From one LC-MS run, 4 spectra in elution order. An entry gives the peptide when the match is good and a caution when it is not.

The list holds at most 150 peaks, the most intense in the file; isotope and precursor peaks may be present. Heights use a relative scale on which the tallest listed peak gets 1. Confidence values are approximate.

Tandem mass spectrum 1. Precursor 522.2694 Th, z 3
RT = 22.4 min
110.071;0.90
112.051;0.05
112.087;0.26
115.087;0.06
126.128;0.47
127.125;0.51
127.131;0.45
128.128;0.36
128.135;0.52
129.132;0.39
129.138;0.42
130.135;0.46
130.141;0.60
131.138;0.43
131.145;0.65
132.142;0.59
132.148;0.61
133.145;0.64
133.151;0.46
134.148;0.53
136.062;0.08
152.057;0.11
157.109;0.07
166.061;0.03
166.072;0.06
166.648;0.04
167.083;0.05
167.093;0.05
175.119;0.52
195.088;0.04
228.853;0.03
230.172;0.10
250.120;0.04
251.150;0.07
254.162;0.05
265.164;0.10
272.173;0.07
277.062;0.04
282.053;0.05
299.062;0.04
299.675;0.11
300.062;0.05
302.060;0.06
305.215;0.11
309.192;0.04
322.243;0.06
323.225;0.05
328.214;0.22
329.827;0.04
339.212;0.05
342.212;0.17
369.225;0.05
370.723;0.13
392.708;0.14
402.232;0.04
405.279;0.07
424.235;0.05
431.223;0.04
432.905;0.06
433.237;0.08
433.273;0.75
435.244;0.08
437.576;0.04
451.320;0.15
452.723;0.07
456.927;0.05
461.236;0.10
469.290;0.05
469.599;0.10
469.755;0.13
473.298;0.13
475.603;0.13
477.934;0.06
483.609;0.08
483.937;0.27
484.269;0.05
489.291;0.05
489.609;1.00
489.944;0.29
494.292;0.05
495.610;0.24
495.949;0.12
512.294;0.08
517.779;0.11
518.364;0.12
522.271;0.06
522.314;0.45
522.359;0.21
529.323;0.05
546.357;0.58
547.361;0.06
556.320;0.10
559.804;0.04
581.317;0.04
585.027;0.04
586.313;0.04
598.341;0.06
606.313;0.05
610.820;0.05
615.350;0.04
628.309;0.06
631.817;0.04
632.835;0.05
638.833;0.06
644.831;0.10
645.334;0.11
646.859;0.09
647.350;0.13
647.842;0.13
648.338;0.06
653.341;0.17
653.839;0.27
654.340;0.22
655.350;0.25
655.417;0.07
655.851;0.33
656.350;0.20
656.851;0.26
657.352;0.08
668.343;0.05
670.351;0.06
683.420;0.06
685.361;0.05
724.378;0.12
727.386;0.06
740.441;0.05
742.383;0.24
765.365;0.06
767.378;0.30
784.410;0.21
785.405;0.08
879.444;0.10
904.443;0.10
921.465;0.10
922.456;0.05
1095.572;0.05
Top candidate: [TMTpro]-QLHGES[Phospho]PTRR
Assignment confidence: 99%
Calculated mass: 1563.7843 Da | Bonds covered: 7 of 9 | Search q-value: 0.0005
Annotated peaks: 489.609 = p-H3PO4+++, 110.071 = H immonium, 433.273 = b1, 131.145 = tag reporter, 133.145 = tag reporter, 132.148 = tag reporter, 130.141 = tag reporter, 132.142 = tag reporter, 546.357 = b2, 134.148 = tag reporter, 128.135 = tag reporter, 175.119 = y1, 127.125 = tag reporter, 126.128 = tag reporter, 133.151 = tag reporter, 130.135 = tag reporter, 127.131 = tag reporter, 131.138 = tag reporter, 129.138 = tag reporter, 129.132 = tag reporter, 128.128 = tag reporter, 489.944 = p-H3PO4+++ isotope, 112.087 = R-NH3 immonium, 784.410 = y7-H3PO4, 342.212 = b3++, 392.708 = y7-H3PO4++, 370.723 = b4++, 469.755 = b6-H3PO4++, 518.364 = a2, 299.675 = y5-H3PO4++, 517.779 = y9-H3PO4++, 305.215 = whole tag, 921.465 = y8-H3PO4, 461.236 = y8-H3PO4++, 265.164 = y4++, 646.859 = b9-H3PO4++, 512.294 = y4-NH3, 435.244 = b5++, 655.417 = a3, 405.279 = a1, 251.150 = int LH, 157.109 = y1-H2O, 547.361 = b2 isotope, 683.420 = b3, 598.341 = y5-H3PO4, 727.386 = y6-H3PO4, 522.271 = p+++, 740.441 = b4, 167.093 = int HG-CO, 529.323 = y4, 195.088 = int HG

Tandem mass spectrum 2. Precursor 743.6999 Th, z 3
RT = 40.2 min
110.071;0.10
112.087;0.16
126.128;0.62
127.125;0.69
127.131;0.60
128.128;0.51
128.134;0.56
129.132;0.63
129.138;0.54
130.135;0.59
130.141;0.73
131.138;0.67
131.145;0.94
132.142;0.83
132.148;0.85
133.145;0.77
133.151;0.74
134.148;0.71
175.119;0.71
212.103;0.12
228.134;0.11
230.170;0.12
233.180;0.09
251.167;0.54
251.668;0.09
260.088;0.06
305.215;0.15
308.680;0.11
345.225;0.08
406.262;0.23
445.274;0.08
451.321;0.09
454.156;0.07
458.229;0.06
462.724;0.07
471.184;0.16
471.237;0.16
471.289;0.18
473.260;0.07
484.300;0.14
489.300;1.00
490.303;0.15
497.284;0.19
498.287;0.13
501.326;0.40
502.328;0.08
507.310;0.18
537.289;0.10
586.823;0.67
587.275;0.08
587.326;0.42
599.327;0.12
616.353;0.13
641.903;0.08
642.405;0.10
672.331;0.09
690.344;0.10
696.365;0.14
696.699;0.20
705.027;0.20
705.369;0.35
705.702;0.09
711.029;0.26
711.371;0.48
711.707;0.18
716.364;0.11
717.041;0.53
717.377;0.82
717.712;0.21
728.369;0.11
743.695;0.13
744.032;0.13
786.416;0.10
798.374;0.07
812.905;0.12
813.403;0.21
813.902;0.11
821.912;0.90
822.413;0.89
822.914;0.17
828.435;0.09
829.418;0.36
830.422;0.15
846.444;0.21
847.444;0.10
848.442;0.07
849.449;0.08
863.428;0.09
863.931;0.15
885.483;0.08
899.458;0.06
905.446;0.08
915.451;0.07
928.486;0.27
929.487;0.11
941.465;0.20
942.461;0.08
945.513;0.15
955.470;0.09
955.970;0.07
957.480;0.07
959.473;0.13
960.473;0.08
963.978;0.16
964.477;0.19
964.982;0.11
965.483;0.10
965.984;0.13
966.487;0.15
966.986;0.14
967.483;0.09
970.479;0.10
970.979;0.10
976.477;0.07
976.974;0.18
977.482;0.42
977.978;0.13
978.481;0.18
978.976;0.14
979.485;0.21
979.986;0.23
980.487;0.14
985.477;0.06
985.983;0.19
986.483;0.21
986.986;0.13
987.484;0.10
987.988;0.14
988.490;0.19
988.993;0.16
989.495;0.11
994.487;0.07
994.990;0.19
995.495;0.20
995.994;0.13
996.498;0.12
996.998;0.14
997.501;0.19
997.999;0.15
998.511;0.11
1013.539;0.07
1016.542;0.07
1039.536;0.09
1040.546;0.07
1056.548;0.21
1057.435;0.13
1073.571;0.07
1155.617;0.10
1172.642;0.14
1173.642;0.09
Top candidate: [TMTpro]-TT[Phospho]PNSGDVQVTEDAVRR
Assignment confidence: 98%
Calculated mass: 2228.0759 Da | Bonds covered: 10 of 16 | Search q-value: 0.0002
Annotated peaks: 489.300 = b2-H3PO4, 131.145 = tag reporter, 821.912 = y15++, 822.413 = y15++ isotope, 132.148 = tag reporter, 132.142 = tag reporter, 133.145 = tag reporter, 133.151 = tag reporter, 130.141 = tag reporter, 175.119 = y1, 134.148 = tag reporter, 127.125 = tag reporter, 131.138 = tag reporter, 586.823 = y10++, 129.132 = tag reporter, 126.128 = tag reporter, 127.131 = tag reporter, 130.135 = tag reporter, 128.134 = tag reporter, 251.167 = y4++, 129.138 = tag reporter, 128.128 = tag reporter, 587.326 = y10++ isotope, 501.326 = y4, 829.418 = y7-NH3, 928.486 = y8-NH3, 406.262 = b1, 813.403 = y15-NH3++, 1056.548 = y9-NH3, 846.444 = y7, 822.914 = y15++ 2nd isotope, 112.087 = R-NH3 immonium, 471.184 = int PNSGD, 830.422 = y7-NH3 isotope, 945.513 = y8, 305.215 = whole tag, 490.303 = b2-H3PO4 isotope, 863.931 = y16-H3PO4++ isotope, 484.300 = y4-NH3, 1172.642 = y10, 744.032 = p+++ isotope, 743.695 = p+++, 959.473 = b7-H3PO4, 616.353 = y5, 812.905 = y15-H2O++, 599.327 = y5-NH3, 212.103 = int PN, 308.680 = y5++, 813.902 = y15-NH3++ isotope, 716.364 = y13++, 728.369 = y6-NH3, 228.134 = int VQ, 929.487 = y8-NH3 isotope, 537.289 = y9++, 847.444 = y7 isotope, 1155.617 = y10-NH3, 863.428 = y16-H3PO4++, 828.435 = y7-H2O, 251.668 = y4++ isotope, 1173.642 = y10 isotope, 502.328 = y4 isotope, 587.275 = b2, 960.473 = b7-H3PO4 isotope, 1073.571 = y9, 798.374 = b4, 473.260 = y8++, 848.442 = y7 2nd isotope, 260.088 = int SGD, 458.229 = int QVTE

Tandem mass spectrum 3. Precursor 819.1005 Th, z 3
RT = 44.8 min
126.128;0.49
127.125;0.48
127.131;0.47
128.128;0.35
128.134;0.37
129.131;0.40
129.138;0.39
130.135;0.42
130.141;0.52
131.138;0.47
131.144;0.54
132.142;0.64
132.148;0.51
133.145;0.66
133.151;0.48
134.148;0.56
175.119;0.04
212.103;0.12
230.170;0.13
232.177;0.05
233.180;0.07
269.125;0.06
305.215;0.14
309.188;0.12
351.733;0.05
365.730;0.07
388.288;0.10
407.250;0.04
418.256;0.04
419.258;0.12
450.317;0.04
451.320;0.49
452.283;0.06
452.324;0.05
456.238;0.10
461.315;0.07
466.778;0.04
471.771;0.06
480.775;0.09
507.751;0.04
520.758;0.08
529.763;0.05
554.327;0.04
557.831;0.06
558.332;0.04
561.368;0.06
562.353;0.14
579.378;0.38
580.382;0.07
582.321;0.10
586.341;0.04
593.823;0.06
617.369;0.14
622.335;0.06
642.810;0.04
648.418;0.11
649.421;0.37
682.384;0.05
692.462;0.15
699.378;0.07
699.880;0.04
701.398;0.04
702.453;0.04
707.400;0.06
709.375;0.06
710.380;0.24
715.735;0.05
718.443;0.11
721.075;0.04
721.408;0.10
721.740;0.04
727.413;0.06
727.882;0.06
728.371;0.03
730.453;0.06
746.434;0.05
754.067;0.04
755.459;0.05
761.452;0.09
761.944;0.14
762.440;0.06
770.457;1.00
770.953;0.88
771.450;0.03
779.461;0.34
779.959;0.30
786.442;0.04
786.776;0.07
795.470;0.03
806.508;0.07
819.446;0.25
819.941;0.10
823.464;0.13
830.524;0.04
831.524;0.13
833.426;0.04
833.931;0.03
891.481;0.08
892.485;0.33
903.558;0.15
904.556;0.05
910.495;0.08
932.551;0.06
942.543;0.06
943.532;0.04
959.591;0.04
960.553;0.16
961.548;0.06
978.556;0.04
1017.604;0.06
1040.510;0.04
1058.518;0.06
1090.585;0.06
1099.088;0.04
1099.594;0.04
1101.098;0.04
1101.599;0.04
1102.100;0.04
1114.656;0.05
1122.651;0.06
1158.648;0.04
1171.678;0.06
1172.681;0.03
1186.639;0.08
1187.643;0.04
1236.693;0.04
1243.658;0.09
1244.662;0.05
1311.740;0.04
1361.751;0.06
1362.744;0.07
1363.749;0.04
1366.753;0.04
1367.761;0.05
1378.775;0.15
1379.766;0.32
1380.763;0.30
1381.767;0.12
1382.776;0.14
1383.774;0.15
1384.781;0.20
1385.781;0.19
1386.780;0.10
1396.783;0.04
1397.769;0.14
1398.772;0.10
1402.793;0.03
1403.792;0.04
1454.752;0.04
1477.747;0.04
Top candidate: [TMTpro]-RSS[Phospho]ITEPEGPGGPNIQK[TMTpro]
Assignment confidence: 60%
Close rivals: [TMTpro]-RS[Phospho]SITEPEGPGGPNIQK[TMTpro] (prob. 35%)
Positional isomers that this scan does not fully resolve.
Annotated peaks for the leading candidate: 133.145 = tag reporter, 132.142 = tag reporter, 134.148 = tag reporter, 131.144 = tag reporter, 130.141 = tag reporter, 132.148 = tag reporter, 451.320 = y1, 126.128 = tag reporter, 127.125 = tag reporter, 133.151 = tag reporter, 131.138 = tag reporter, 127.131 = tag reporter, 130.135 = tag reporter, 129.131 = tag reporter, 129.138 = tag reporter, 579.378 = y2, 128.134 = tag reporter, 128.128 = tag reporter, 1379.766 = y11-H2O, 1380.763 = y11-H2O isotope, 692.462 = y3, 903.558 = y5, 562.353 = y2-NH3, 305.215 = whole tag, 1397.769 = y11, 1382.776 = y11-H2O 3rd isotope, 617.369 = b3-H3PO4, 1381.767 = y11-H2O 2nd isotope, 212.103 = int GPG, 309.188 = b3-H3PO4++, 1398.772 = y11 isotope, 456.238 = b5-H2O++, 480.775 = b6-H3PO4++, 1243.658 = b9-H3PO4, 1186.639 = b8-H3PO4, 520.758 = b6-H2O++, 461.315 = b1, 806.508 = y4, 365.730 = b4-H3PO4++, 580.382 = y2 isotope, 786.776 = p-H3PO4+++ isotope, 1058.518 = b6, 557.831 = y8++, 730.453 = b4-H3PO4, 593.823 = b8-H3PO4++, 727.882 = b12-H3PO4++, 452.283 = y5++, 269.125 = int GPN, 1171.678 = y9, 1017.604 = y7, 622.335 = b9-H3PO4++, 561.368 = y2-H2O, 1114.656 = y8, 529.763 = b6++, 904.556 = y5 isotope, 1244.662 = b9-H3PO4 isotope, 452.324 = y1 isotope, 1454.752 = b12-H3PO4, 833.426 = b14-H3PO4++, 786.442 = p-H3PO4+++, 1187.643 = b8-H3PO4 isotope, 586.341 = y9++, 1040.510 = b6-H2O, 642.810 = b8++, 558.332 = y8++ isotope, 833.931 = b14-H3PO4++ isotope, 1172.681 = y9 isotope

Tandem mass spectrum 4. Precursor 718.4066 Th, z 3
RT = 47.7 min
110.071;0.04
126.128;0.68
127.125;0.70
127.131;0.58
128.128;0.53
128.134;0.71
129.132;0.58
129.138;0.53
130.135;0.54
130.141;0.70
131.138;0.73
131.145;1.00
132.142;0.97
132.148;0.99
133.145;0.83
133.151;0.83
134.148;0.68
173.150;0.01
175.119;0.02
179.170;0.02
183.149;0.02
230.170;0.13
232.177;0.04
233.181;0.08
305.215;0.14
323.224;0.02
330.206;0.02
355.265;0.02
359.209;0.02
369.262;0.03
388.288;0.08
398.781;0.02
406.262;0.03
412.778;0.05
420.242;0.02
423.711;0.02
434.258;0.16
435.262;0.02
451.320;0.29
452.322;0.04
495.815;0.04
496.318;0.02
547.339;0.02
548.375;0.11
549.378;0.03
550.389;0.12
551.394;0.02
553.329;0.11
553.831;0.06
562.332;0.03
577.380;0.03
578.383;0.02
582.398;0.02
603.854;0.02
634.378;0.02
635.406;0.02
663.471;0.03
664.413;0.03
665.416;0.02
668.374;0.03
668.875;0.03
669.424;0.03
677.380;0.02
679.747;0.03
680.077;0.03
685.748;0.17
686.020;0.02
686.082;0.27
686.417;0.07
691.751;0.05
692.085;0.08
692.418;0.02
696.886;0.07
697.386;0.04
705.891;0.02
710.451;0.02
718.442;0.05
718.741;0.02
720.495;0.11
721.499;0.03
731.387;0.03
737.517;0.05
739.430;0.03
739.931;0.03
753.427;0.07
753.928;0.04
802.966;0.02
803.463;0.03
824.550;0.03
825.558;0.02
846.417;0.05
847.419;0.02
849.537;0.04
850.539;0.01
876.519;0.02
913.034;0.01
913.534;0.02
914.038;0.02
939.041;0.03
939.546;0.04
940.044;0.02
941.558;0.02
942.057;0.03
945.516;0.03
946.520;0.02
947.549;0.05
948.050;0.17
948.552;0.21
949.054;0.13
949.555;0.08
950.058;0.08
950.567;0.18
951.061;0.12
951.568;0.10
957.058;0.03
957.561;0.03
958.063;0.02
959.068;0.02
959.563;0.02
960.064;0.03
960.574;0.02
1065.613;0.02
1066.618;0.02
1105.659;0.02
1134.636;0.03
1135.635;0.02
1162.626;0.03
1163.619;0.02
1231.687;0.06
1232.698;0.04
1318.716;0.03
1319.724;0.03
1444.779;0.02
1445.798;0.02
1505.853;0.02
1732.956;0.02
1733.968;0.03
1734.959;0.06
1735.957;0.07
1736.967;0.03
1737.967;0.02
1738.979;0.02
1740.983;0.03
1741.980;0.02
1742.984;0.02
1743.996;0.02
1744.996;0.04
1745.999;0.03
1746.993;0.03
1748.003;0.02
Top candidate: [TMTpro]-K[TMTpro]SPS[Phospho]DTEGLVK[TMTpro]
Assignment confidence: 99%
Calculated mass: 2152.1962 Da | Bonds covered: 8 of 10 | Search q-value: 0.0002
Annotated peaks: 131.145 = tag reporter, 132.148 = tag reporter, 132.142 = tag reporter, 133.145 = tag reporter, 133.151 = tag reporter, 131.138 = tag reporter, 128.134 = tag reporter, 130.141 = tag reporter, 127.125 = tag reporter, 134.148 = tag reporter, 126.128 = tag reporter, 129.132 = tag reporter, 127.131 = tag reporter, 130.135 = tag reporter, 129.138 = tag reporter, 128.128 = tag reporter, 451.320 = y1, 686.082 = p-H3PO4+++ isotope, 685.748 = p-H3PO4+++, 305.215 = whole tag, 550.389 = y2, 553.329 = b5-H3PO4++, 720.495 = y4, 686.417 = p-H3PO4+++ 2nd isotope, 696.886 = b8-H3PO4++, 753.427 = b9-H3PO4++, 553.831 = b5-H3PO4++ isotope, 1231.687 = y9-H3PO4, 412.778 = b2++, 737.517 = b1, 1232.698 = y9-H3PO4 isotope, 753.928 = b9-H3PO4++ isotope, 452.322 = y1 isotope, 697.386 = b8-H3PO4++ isotope, 849.537 = y5, 495.815 = b4-H3PO4++, 824.550 = b2, 721.499 = y4 isotope, 668.875 = b7-H3PO4++ isotope, 1318.716 = y10-H3PO4, 668.374 = b7-H3PO4++, 369.262 = b1++, 803.463 = b10-H3PO4++ isotope, 663.471 = y3, 1134.636 = y8-H3PO4, 1319.724 = y10-H3PO4 isotope, 551.394 = y2 isotope, 802.966 = b10-H3PO4++, 1065.613 = y7, 1105.659 = b5-H3PO4, 1135.635 = y8-H3PO4 isotope, 603.854 = b6-H3PO4++, 496.318 = b4-H3PO4++ isotope, 1505.853 = b9-H3PO4, 825.558 = b2 isotope, 1066.618 = y7 isotope, 850.539 = y5 isotope

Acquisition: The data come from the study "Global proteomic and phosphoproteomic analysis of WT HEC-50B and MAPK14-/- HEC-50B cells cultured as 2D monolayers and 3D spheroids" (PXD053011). Taxon: Homo sapiens. The study asks how 3D spheroid culture, which mimics malignant peritoneal effusion, changes the proteome and phosphoproteome of high grade endometrial carcinoma cells, and whether the kinase MAPK14 (p38a) is needed for these changes. Wild type and MAPK14 knockout HEC-50B cells were grown as 2D monolayers or 3D spheroids for 12 days in biological triplicate, then TMTpro 16plex labelled and pooled. These runs are the phosphopeptide-enriched fractions of the pooled plex. Conditions of this sample: strain: HEC-50B; material: cells; time: 12 days culture; extract: phosphopeptides (Fe-NTA enrichment); mixed conditions: wild type and MAPK14 knockout, 2D monolayer and 3D spheroid; fraction: 3. Digestion was done with trypsin. Instrument used: Orbitrap Exploris 480. Fragmentation used: HCD.